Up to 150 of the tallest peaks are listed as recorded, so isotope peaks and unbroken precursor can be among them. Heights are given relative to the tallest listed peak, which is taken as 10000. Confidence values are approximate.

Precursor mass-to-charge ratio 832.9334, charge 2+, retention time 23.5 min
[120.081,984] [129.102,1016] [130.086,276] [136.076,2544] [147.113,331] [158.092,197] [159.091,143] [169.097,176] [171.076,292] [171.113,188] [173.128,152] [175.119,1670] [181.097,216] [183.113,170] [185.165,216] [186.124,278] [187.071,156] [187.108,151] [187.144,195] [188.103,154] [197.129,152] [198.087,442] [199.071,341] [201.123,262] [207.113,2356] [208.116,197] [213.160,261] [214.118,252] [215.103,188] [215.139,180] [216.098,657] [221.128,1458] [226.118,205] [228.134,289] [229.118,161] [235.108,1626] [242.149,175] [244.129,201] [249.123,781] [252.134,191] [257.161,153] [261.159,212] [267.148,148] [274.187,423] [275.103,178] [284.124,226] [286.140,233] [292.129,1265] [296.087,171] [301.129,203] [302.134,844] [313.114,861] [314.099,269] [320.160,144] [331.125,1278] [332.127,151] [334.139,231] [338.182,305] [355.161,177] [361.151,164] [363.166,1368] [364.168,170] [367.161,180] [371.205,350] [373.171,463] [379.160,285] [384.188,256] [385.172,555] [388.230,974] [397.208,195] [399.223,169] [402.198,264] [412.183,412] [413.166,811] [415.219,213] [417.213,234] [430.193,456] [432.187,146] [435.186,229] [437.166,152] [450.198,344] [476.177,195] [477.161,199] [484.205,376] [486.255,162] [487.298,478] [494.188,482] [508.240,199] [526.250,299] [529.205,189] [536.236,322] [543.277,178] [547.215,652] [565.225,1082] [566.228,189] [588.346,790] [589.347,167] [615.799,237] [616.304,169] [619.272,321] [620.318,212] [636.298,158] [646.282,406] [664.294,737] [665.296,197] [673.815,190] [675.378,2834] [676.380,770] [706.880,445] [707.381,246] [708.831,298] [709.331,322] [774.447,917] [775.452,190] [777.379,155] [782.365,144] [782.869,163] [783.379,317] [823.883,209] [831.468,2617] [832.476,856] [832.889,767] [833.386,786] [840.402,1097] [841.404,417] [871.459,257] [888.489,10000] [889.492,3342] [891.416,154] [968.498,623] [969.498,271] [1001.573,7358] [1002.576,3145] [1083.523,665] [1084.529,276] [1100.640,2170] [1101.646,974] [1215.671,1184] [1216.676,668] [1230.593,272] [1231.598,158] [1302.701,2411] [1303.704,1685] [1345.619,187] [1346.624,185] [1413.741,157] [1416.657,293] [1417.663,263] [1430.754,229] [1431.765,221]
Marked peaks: 175.119 is y(1)+, 274.187 is y(2)+, 388.230 is y(3)+, 487.298 is y(4)+, 588.346 is y(5)+, 675.378 is y(6)+, 774.447 is y(7)+, 888.489 is y(9)+, 1001.573 is y(10)+, 1100.640 is y(11)+, 1215.671 is y(12)+, 1302.701 is y(13)+, 1430.754 is y(14)+, 235.108 is b(2)+, 363.166 is b(3)+, 450.198 is b(4)+, 565.225 is b(5)+, 664.294 is b(6)+, 777.379 is b(7)+, 891.416 is b(9)+, 158.092 is y(1)-NH3+, 257.161 is y(2)-NH3+, 371.205 is y(3)-NH3+, 871.459 is y(9)-NH3+, 1413.741 is y(14)-NH3+, 706.880 is y(14)-H2O++, 432.187 is b(4)-H2O+, 547.215 is b(5)-H2O+, 646.282 is b(6)-H2O+, 207.113 is a(2)+, 636.298 is a(6)+, 169.097 is int(VS-H2O), 171.113 is int(LG), 173.128 is int(TV-CO), 183.113 is int(TV-H2O), 185.165 is int(VL-CO), 186.124 is int(VN-CO), 187.108 is int(VS), 188.103 is int(QS-CO), 198.087 is int(QS-H2O), 201.123 is int(TV), 213.160 is int(VL), 214.118 is int(VN), 215.103 is int(DV), 216.098 is int(QS), 226.118 is int(GVS-H2O), 228.134 is int(LGG), 244.129 is int(GVS), 284.124 is int(SDV-H2O), 292.129 is int(YQ), 302.134 is int(SDV), 313.114 is int(QSD-H2O), 331.125 is int(QSD), 361.151 is int(YQS-H2O), 379.160 is int(YQS), 402.198 is int(STVN), 415.219 is int(SDVL), 430.193 is int(QSDV), 494.188 is int(YQSD), 136.076 is imm(Y), 208.116 is a(2)+ isotope, 332.127 is int(QSD) isotope, 364.168 is b(3)+ isotope, 566.228 is b(5)+ isotope, 589.347 is y(5)+ isotope, 665.296 is b(6)+ isotope, 676.380 is y(6)+ isotope, 707.381 is y(14)-H2O++ isotope, 775.452 is y(7)+ isotope, 889.492 is y(9)+ isotope, 1002.576 is y(10)+ isotope, 1101.646 is y(11)+ isotope, 1216.676 is y(12)+ isotope, 1303.704 is y(13)+ isotope, 1431.765 is y(14)+ isotope
Assignment: AYQSDVLGGVSTVNVR, 99%
Molecular formula: C71H117N21O25
Monoisotopic mass: 1663.8529 Da
Precursor error: -0.4 ppm
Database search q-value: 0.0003
Residues the ladder does not order: A1-Y2

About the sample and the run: Digest: trypsin. The fragmentation method was HCD, and the measurements were made on Q Exactive.